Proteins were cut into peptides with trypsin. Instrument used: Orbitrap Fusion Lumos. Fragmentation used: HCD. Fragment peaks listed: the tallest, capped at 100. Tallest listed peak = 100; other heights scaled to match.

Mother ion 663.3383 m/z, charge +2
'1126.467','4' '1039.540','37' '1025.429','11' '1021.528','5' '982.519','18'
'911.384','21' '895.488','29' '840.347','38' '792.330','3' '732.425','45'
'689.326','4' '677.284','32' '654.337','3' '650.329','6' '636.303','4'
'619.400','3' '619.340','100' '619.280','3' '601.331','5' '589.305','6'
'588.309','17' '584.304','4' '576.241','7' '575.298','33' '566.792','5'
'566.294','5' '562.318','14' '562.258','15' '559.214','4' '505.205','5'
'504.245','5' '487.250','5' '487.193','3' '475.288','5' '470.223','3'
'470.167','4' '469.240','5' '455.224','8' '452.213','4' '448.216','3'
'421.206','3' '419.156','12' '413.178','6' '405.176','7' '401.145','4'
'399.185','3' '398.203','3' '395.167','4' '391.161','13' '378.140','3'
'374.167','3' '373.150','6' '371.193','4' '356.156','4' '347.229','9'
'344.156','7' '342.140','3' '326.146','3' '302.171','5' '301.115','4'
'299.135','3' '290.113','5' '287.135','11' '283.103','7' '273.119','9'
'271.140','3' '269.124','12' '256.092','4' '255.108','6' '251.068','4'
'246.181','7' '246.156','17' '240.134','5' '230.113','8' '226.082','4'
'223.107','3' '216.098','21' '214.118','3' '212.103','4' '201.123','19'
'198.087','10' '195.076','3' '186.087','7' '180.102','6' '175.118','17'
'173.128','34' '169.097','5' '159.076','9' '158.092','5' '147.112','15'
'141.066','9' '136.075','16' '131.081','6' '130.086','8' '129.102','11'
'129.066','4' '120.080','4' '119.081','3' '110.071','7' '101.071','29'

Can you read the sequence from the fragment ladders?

Given a precursor m/z of 663.3383 and a charge of 2+, the neutral mass equals 1324.662 Da.

Reading from the C-terminal end, the y series starts at water plus a proton (19.018):
y1 147.112: +128.094 = K
y2 246.181: +99.069 = V
y3 347.229: +101.048 = T
y4 475.288: +128.059 = Q
y5 562.318: +87.030 = S
y6 619.340: +57.022 = G
y7 732.425: +113.085 = L/I
y8 895.488: +163.063 = Y
y9 982.519: +87.031 = S
y10 1039.540: +57.021 = G
From the final y ion to the full peptide (MH+): 286.13 = a gap (residues unknown)

Reading from the N-terminal end, the b series starts at a proton (1.007):
b2 159.076: +158.069 = a gap consistent with A + S, or G + T
b3 287.135: +128.059 = Q
b4 344.156: +57.021 = G

Sequence with mass gaps: [158.069 Da]QGSYLGSQTVK. I and L are not distinguished.

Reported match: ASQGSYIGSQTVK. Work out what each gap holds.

158.069: AS, 158.069 by calculation
Total: 1324.662 Da calculated, 1324.662 Da from the precursor.

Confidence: 0.99
Ion assignments:
Q immonium: 101.071
y1-H2O: 129.102
y1-NH3: 130.086
a2: 131.081
Y immonium: 136.075
b2-H2O: 141.066
y1: 147.112
int QG-CO: 158.092
b2: 159.076
int TV-CO: 173.128
int QG: 186.087
int SQ-H2O: 198.087
int TV: 201.123
int QT-H2O: 212.103
int SQ: 216.098
int QT: 230.113
y2: 246.181
int SQG-H2O: 255.108
b3-H2O: 269.124
int SQG: 273.119
b3: 287.135
b4-H2O: 326.146
b4: 344.156
y3: 347.229
int GSQT: 374.167
b5-H2O: 413.178
int GSYI: 421.206
y4: 475.288
y5: 562.318
y11-H2O²⁺: 575.298
b6-H2O: 576.241
y11²⁺: 584.304
y6-H2O: 601.331
y6: 619.340
precursor-H2O²⁺: 654.337
b7-H2O: 689.326
y7: 732.425
y8: 895.488
y9: 982.519
y10-H2O: 1021.528
y10: 1039.540